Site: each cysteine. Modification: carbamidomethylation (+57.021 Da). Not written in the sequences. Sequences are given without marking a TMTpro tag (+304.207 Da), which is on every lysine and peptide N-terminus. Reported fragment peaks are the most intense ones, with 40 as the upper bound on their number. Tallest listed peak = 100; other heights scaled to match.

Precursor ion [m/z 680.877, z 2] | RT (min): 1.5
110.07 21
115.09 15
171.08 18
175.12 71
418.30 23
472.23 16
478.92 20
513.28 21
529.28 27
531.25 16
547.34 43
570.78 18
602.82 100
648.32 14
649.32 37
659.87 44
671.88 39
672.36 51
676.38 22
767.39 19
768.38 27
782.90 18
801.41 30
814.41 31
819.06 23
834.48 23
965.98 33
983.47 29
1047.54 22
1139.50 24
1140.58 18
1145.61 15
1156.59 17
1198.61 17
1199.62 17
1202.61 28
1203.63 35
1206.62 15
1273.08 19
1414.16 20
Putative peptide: LEEQRPER
Estimated confidence: 90%
Competing matches: none in contention
Formula: C51[13C]7H98N16[15N]2O19
Theoretical neutral mass: 1359.7431 Da
Bond coverage: 4 of 7
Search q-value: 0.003
Precursor neutral mass: 1359.739 Da
Assigned peaks:
- 175.12: y1
- 672.36: precursor-NH3++
- 547.34: b2
- 671.88: precursor-H2O++
- 814.41: y6
- 418.30: b1
- 676.38: b3
- 472.23: y7++

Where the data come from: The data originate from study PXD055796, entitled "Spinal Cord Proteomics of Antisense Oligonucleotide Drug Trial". The analysed material came from Homo sapiens. Proteolysis was carried out with trypsin. Spectra were recorded on Orbitrap Astral using HCD fragmentation.